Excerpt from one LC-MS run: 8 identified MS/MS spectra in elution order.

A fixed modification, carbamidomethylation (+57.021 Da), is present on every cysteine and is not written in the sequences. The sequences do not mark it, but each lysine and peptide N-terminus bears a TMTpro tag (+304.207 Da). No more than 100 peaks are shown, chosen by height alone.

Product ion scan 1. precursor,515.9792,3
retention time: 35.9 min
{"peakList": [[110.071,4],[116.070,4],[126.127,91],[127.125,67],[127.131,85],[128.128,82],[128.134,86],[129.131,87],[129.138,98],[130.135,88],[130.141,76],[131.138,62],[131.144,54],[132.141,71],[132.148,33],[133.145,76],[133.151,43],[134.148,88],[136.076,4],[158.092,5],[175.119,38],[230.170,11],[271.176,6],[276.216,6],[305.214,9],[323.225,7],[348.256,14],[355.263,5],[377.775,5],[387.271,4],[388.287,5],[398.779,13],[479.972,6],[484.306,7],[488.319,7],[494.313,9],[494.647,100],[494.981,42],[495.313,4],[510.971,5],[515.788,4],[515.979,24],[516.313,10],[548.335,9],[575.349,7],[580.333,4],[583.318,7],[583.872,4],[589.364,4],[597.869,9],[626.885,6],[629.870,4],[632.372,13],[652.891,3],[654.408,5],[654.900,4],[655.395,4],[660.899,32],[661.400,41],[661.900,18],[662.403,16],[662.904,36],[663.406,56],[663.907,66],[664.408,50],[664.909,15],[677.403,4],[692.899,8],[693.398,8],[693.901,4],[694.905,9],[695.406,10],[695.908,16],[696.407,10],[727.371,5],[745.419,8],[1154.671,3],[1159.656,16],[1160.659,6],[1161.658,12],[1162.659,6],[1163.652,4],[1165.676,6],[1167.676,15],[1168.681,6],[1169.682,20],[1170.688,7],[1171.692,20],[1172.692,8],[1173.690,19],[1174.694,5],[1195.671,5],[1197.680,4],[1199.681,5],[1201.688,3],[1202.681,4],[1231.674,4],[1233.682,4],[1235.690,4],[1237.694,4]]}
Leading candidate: KSM(ox)STVIR (fairly high, 90%)
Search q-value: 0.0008
Peak assignments: parent-CH4SO+++ (494.647), tag reporter (129.138), tag reporter (126.127), tag reporter (130.135), tag reporter (134.148), tag reporter (129.131), tag reporter (128.134), tag reporter (127.131), tag reporter (128.128), tag reporter (130.141), tag reporter (133.145), tag reporter (132.141), tag reporter (127.125), tag reporter (131.138), tag reporter (131.144), tag reporter (133.151), parent-CH4SO+++ 13C (494.981), y1+ (175.119), tag reporter (132.148), parent+++ (515.979), b5+ (1159.656), parent+++ 13C (516.313), cleaved tag (305.214), y7-CH4SO+ (745.419), y5+ (575.349), y4+ (488.319), b5+ 13C (1160.659), y2-NH3+ (271.176), y1-NH3+ (158.092), b5++ (580.333), y3+ (387.271), b6++ (629.870), b7-H2O++ (677.403), parent-CH4SO+++ 13C2 (495.313)

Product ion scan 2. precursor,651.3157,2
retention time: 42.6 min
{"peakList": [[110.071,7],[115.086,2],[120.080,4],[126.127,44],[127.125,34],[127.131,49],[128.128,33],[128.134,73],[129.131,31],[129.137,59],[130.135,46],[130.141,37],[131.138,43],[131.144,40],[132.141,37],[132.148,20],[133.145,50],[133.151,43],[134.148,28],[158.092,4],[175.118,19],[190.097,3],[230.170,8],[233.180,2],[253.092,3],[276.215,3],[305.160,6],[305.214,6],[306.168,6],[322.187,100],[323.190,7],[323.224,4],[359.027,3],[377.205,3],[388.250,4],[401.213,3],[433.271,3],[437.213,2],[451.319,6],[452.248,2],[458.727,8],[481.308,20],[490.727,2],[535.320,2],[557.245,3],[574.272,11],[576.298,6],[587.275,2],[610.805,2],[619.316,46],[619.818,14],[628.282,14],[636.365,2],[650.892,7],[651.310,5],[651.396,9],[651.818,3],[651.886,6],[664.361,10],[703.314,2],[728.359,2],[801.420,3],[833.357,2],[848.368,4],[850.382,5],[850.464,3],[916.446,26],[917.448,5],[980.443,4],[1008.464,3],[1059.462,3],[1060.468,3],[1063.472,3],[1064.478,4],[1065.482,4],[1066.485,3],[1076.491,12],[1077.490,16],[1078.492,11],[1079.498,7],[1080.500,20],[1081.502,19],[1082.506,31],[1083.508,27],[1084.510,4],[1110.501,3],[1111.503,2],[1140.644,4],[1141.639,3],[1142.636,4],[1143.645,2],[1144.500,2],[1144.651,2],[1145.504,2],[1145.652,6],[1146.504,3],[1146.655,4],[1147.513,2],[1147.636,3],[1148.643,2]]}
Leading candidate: M(ox)FEHDFR (high, 99%)
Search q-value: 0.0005
Protein: Versican core protein (VCAN, P13611)
Species: Homo sapiens
Peak assignments: y2+ (322.187), tag reporter (128.134), tag reporter (129.137), tag reporter (133.145), tag reporter (127.131), tag reporter (130.135), parent-CH4SO++ (619.316), tag reporter (126.127), tag reporter (133.151), tag reporter (131.138), tag reporter (131.144), tag reporter (132.141), tag reporter (130.141), tag reporter (127.125), tag reporter (128.128), tag reporter (129.131), tag reporter (134.148), b5-CH4SO+ (916.446), tag reporter (132.148), y1+ (175.118), parent-CH4SO++ 13C (619.818), y4+ (574.272), b3-CH4SO+ (664.361), imm(H) (110.071), y2+ 13C (323.190), cleaved tag (305.214), y2-NH3+ (305.160), y6+ (850.382), b5-CH4SO+ 13C (917.448), parent++ (651.310), b5+ (980.443), y1-NH3+ (158.092), imm(F) (120.080), y4-NH3+ (557.245), b4-CH4SO+ (801.420), parent++ 13C (651.818), b1+ (452.248), b2-CH4SO+ (535.320), b5++ (490.727), b3+ (728.359), y5+ (703.314), y3+ (437.213), y6-NH3+ (833.357)

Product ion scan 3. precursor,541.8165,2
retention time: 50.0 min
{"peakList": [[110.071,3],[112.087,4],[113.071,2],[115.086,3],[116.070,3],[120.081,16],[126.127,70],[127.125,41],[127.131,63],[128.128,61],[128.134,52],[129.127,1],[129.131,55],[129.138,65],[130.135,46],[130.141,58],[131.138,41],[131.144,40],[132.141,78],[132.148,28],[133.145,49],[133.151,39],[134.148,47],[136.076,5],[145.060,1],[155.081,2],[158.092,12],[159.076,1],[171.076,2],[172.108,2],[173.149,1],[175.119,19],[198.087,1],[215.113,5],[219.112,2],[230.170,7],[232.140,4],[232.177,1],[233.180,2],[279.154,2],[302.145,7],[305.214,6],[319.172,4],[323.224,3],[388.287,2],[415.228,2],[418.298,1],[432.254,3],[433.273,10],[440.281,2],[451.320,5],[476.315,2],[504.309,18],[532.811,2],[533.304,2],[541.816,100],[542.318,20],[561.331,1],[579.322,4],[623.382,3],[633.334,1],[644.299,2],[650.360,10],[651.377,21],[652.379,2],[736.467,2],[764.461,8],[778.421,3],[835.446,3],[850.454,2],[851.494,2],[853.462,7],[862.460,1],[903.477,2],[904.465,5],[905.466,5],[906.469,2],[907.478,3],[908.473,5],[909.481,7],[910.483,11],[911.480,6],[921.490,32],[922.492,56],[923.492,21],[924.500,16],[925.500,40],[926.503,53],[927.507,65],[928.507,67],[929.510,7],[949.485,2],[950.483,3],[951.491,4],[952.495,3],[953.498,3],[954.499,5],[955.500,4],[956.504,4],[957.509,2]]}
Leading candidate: QAFLSGR (high, 99%)
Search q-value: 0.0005
Protein: Aldehyde dehydrogenase family 3 member A2 (ALDH3A2, P51648)
Species: Homo sapiens
Peak assignments: parent++ (541.816), tag reporter (132.141), tag reporter (126.127), tag reporter (129.138), tag reporter (127.131), tag reporter (128.128), tag reporter (130.141), tag reporter (129.131), tag reporter (128.134), tag reporter (133.145), tag reporter (134.148), tag reporter (130.135), tag reporter (131.138), tag reporter (127.125), tag reporter (131.144), tag reporter (133.151), tag reporter (132.148), b3+ (651.377), parent++ 13C (542.318), y1+ (175.119), b2+ (504.309), imm(F) (120.081), y1-NH3+ (158.092), b1+ (433.273), y6+ (650.360), b4+ (764.461), y3-NH3+ (302.145), cleaved tag (305.214), y2-NH3+ (215.113), imm(R-NH3) (112.087), y3+ (319.172), y5+ (579.322), y2+ (232.140), a3+ (623.382), y4+ (432.254), parent-H2O++ (532.811), b5+ (851.494), y4-NH3+ (415.228), a2+ (476.315), a4+ (736.467), b3+ 13C (652.379), parent-NH3++ (533.304), y6-NH3+ (633.334), tag reporter (129.127)

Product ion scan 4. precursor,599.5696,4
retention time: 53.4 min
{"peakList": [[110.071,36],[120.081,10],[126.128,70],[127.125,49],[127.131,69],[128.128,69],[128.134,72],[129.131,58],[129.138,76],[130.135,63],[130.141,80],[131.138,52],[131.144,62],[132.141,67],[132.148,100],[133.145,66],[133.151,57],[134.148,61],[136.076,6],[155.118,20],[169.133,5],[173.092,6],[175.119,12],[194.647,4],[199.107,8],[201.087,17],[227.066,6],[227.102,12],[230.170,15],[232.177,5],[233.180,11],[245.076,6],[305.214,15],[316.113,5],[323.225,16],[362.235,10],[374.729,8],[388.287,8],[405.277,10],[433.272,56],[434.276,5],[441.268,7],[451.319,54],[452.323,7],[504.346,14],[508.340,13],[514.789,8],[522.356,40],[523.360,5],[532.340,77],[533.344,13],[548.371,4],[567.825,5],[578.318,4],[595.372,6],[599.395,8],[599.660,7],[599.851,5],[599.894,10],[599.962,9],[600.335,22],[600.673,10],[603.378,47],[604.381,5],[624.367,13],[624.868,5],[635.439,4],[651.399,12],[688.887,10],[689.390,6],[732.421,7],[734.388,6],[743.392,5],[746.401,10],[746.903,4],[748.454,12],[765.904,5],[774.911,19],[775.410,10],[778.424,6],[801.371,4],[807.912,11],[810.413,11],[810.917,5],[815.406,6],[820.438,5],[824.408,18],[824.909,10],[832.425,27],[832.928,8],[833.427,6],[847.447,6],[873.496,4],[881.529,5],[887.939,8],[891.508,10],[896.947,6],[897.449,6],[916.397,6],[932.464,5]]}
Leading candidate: GAVAEDGDELRTEPEAK (high, 99%)
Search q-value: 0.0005
Protein: DNA repair nuclease/redox regulator APEX1 (APEX1, P27695)
Species: Homo sapiens
Peak assignments: tag reporter (132.148), tag reporter (130.141), b3+ (532.340), tag reporter (129.138), tag reporter (128.134), tag reporter (126.128), tag reporter (128.128), tag reporter (127.131), tag reporter (132.141), tag reporter (133.145), tag reporter (130.135), tag reporter (131.144), tag reporter (134.148), tag reporter (129.131), tag reporter (133.151), b2+ (433.272), y1+ (451.319), tag reporter (131.138), tag reporter (127.125), b4+ (603.378), y2+ (522.356), y12++ (832.425), y11++ (774.911), b13++ (824.408), int AE (201.087), cleaved tag (305.214), a3+ (504.346), y8++ (624.367), b3+ 13C (533.344), int EP (227.102), y4+ (748.454), y3+ (651.399), y10++ (746.401), b13++ 13C (824.909), a2+ (405.277), b1+ (362.235), y9++ (688.887), y11++ 13C (775.410), y4++ (374.729), y12++ 13C (832.928), int EP-CO (199.107), y13-H2O++ (887.939), y1+ 13C (452.323), b5+ (732.421), int ED (245.076), y12++ 13C2 (833.427), int AE-CO (173.092), b6+ (847.447), y13++ (896.947), b13-H2O++ (815.406), y13++ 13C (897.449), y9++ 13C (689.390), int ED-H2O (227.066), y7++ (567.825), y8++ 13C (624.868), b4+ 13C (604.381), b2+ 13C (434.276), y2+ 13C (523.360), int AED (316.113), y11-H2O++ (765.904), y14++ (932.464), y10++ 13C (746.903)

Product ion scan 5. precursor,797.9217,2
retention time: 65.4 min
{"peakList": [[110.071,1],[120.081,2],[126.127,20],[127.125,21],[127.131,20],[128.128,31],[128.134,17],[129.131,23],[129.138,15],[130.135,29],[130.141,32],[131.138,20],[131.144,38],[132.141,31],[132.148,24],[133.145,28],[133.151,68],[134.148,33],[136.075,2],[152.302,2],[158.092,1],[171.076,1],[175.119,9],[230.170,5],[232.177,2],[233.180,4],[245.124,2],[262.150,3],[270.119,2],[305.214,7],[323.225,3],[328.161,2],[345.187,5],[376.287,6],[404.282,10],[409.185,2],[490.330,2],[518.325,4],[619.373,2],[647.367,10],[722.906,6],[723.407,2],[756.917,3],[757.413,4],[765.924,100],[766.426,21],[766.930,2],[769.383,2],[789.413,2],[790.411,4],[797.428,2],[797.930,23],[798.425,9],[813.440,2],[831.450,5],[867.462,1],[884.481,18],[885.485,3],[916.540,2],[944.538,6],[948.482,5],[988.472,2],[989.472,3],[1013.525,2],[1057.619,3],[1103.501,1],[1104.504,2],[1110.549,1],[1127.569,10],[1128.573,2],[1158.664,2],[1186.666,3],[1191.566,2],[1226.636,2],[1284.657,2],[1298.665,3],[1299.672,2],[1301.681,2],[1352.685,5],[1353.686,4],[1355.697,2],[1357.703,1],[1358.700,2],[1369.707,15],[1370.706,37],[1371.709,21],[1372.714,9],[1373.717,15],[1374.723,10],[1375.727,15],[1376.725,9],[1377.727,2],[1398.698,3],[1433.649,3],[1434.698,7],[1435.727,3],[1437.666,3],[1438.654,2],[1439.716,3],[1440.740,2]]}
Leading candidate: VNEPSILEM(ox)SR (high, 99%)
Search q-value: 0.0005
Protein: Apolipoprotein L1 (APOL1, O14791)
Species: Homo sapiens
Peak assignments: parent-CH4SO++ (765.924), tag reporter (133.151), tag reporter (131.144), tag reporter (134.148), tag reporter (130.141), tag reporter (128.128), tag reporter (132.141), tag reporter (130.135), tag reporter (133.145), tag reporter (132.148), tag reporter (129.131), parent-CH4SO++ 13C (766.426), tag reporter (127.125), tag reporter (126.127), tag reporter (131.138), tag reporter (127.131), y8-CH4SO+ (884.481), tag reporter (128.134), tag reporter (129.138), b3+ (647.367), b1+ (404.282), y10-CH4SO+ (1127.569), y1+ (175.119), cleaved tag (305.214), b6+ (944.538), a1+ (376.287), b5+ (831.450), y8+ (948.482), y3-CH4SO+ (345.187), b2+ (518.325), b7+ (1057.619), b8+ (1186.666), y2+ (262.150), y8-CH4SO+ 13C (885.485), y10+ (1191.566), y2-NH3+ (245.124), b5-H2O+ (813.440), a6+ (916.540), y9-CH4SO+ (1013.525), a3+ (619.373), y10-CH4SO+ 13C (1128.573), a8+ (1158.664), parent-CH4SO++ 13C2 (766.930), a2+ (490.330), parent-NH3++ (789.413), y3+ (409.185), y1-NH3+ (158.092)

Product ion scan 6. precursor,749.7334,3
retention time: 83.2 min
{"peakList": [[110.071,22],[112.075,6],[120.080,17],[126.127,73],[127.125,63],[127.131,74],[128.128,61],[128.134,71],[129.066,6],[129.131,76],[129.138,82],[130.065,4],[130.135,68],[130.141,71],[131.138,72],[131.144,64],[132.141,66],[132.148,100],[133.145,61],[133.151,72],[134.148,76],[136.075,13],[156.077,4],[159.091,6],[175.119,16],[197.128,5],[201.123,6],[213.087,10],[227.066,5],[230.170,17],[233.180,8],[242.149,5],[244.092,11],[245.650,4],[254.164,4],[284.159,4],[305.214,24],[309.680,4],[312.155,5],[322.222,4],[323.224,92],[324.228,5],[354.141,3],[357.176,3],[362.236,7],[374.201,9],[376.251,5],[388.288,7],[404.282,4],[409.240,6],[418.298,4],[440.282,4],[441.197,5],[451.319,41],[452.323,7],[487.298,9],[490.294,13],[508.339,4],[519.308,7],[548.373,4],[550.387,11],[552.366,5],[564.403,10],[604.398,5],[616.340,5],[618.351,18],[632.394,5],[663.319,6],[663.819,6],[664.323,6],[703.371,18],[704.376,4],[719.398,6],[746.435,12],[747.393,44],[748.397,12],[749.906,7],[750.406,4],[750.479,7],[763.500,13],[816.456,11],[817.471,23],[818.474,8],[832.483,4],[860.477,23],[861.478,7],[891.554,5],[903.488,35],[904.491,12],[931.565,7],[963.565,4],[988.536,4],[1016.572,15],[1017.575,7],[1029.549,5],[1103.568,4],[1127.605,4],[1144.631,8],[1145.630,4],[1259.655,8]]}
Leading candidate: GQQEIQDQLSLSEALQR (high, 99%)
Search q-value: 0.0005
Protein: Interferon-induced GTP-binding protein Mx1 (MX1, P20591)
Species: Homo sapiens
Peak assignments: tag reporter (132.148), tag reporter (129.138), tag reporter (129.131), tag reporter (134.148), tag reporter (127.131), tag reporter (126.127), tag reporter (133.151), tag reporter (131.138), tag reporter (128.134), tag reporter (130.141), tag reporter (130.135), tag reporter (132.141), tag reporter (131.144), tag reporter (127.125), tag reporter (128.128), tag reporter (133.145), b4+ (747.393), y8+ (903.488), cleaved tag (305.214), b5+ (860.477), b3+ (618.351), y6+ (703.371), y1+ (175.119), y9+ (1016.572), b2+ (490.294), y8+ 13C (904.491), b4+ 13C (748.397), y7+ (816.456), y4+ (487.298), y11+ (1259.655), y10+ (1144.631), y9+ 13C (1017.575), b1+ (362.236), b5+ 13C (861.478), a4+ (719.398), y5+ (616.340), y6+ 13C (704.376), b7+ (1103.568), y10-NH3+ (1127.605), y10+ 13C (1145.630), b6+ (988.536), a5+ (832.483), int IQD (357.176)

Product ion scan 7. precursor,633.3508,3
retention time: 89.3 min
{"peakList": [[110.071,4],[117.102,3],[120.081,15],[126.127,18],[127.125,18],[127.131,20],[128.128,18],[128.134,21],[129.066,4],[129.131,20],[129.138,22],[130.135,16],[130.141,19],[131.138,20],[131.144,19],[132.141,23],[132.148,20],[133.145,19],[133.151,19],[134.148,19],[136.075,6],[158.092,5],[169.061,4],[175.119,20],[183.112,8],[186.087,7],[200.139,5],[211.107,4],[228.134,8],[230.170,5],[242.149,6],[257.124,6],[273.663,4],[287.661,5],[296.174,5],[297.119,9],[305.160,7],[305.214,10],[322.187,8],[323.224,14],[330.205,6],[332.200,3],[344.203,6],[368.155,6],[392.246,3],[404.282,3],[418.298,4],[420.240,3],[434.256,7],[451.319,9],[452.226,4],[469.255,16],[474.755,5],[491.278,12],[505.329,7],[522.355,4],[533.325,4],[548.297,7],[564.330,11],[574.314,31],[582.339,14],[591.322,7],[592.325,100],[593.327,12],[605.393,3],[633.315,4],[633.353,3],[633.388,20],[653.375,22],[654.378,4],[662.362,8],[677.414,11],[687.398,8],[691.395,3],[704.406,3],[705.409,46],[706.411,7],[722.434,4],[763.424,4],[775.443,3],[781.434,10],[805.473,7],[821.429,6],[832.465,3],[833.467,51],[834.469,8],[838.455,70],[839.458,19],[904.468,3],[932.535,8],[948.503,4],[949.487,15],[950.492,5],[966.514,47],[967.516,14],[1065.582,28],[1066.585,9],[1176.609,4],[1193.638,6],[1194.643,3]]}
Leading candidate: EGTIQVQGQALFFR (high, 99%)
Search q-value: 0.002
Protein: Putative protein-lysine deacylase ABHD14B (ABHD14B, Q96IU4)
Species: Homo sapiens
Peak assignments: b3+ (592.325), y7+ (838.455), b5+ (833.467), y8+ (966.514), b4+ (705.409), b3-H2O+ (574.314), y9+ (1065.582), tag reporter (132.141), y5+ (653.375), tag reporter (129.138), tag reporter (128.134), tag reporter (131.138), y1+ (175.119), tag reporter (132.148), tag reporter (129.131), tag reporter (127.131), y7+ 13C (839.458), tag reporter (134.148), tag reporter (130.141), tag reporter (133.151), tag reporter (131.144), tag reporter (133.145), tag reporter (128.128), tag reporter (127.125), tag reporter (126.127), tag reporter (130.135), y3+ (469.255), y8-NH3+ (949.487), imm(F) (120.081), y8+ 13C (967.516), y4+ (582.339), b3+ 13C (593.327), b2+ (491.278), a3+ (564.330), a4+ (677.414), y6+ (781.434), cleaved tag (305.214), y9+ 13C (1066.585), b4-H2O+ (687.398), y2+ (322.187), b5+ 13C (834.469), int QV (228.134), b6+ (932.535), y2-NH3+ (305.160), int QG (186.087), b1+ (434.256), a5+ (805.473), b4+ 13C (706.411), int IQ (242.149), int GQA (257.124), y10+ (1193.638), y7-NH3+ (821.429), y1-NH3+ (158.092), int QV-CO (200.139), y8-NH3+ 13C (950.492), y3-NH3+ (452.226), y10-NH3+ (1176.609), y5+ 13C (654.378), parent+++ (633.353), y10+ 13C (1194.643)

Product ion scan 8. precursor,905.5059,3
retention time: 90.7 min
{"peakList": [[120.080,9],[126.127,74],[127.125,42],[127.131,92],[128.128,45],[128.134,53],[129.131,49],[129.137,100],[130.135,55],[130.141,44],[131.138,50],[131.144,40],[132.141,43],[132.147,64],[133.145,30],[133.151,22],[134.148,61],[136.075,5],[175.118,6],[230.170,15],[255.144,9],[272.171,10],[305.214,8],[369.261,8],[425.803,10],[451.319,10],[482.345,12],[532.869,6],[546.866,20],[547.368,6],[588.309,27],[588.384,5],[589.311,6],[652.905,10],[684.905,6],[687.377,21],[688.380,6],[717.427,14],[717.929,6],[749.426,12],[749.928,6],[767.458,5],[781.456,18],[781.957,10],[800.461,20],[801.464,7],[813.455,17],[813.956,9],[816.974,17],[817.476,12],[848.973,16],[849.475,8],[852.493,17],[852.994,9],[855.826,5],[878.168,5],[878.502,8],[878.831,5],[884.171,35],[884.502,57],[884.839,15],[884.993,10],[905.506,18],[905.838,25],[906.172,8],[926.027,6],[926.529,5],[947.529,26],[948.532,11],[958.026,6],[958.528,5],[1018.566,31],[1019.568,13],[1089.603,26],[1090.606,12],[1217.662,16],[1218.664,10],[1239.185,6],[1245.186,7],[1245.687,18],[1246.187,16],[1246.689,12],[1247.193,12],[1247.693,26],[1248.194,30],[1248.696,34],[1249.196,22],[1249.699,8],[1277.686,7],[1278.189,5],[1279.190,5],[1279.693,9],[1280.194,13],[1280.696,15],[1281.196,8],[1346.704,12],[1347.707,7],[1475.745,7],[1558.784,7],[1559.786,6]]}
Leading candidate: KLLEM(ox)EEQAAFLVGSATPR (high, 99%)
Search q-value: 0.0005
Protein: Amine oxidase [copper-containing] 3 (AOC3, Q16853)
Species: Homo sapiens
Peak assignments: tag reporter (129.137), tag reporter (127.131), tag reporter (126.127), tag reporter (132.147), tag reporter (134.148), parent-CH4SO+++ 13C (884.502), tag reporter (130.135), tag reporter (128.134), tag reporter (131.138), tag reporter (129.131), tag reporter (128.128), tag reporter (130.141), tag reporter (132.141), tag reporter (127.125), tag reporter (131.144), parent-CH4SO+++ (884.171), y10+ (1018.566), tag reporter (133.145), y6+ (588.309), y11+ (1089.603), y9+ (947.529), parent+++ 13C (905.838), tag reporter (133.151), y7+ (687.377), y8+ (800.461), b4++ (546.866), parent+++ (905.506), b8++ (813.455), y12+ (1217.662), b9++ (848.973), parent-CH4SO+++ 13C2 (884.839), y10+ 13C (1019.568), b7++ (749.426), b3++ (482.345), y11+ 13C (1090.606), y13+ (1346.704), y9+ 13C (948.532), y12+ 13C (1218.664), y2+ (272.171), b2++ (425.803), y2-NH3+ (255.144), imm(F) (120.080), b8++ 13C (813.956), parent+++ 13C2 (906.172), cleaved tag (305.214), b1++ (369.261), b9++ 13C (849.475), y13+ 13C (1347.707), y15-CH4SO+ (1558.784), y14+ (1475.745), y8+ 13C (801.464), b11++ (958.026), b4++ 13C (547.368), b6++ (684.905), y1+ (175.118), b7++ 13C (749.928), y6+ 13C (589.311), y7+ 13C (688.380), y15-CH4SO+ 13C (1559.786), b11++ 13C (958.528)

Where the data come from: Origin (species): Homo sapiens. Enzyme: trypsin. The peptide ions were fragmented by HCD; the mass spectrometer was Orbitrap Exploris 480.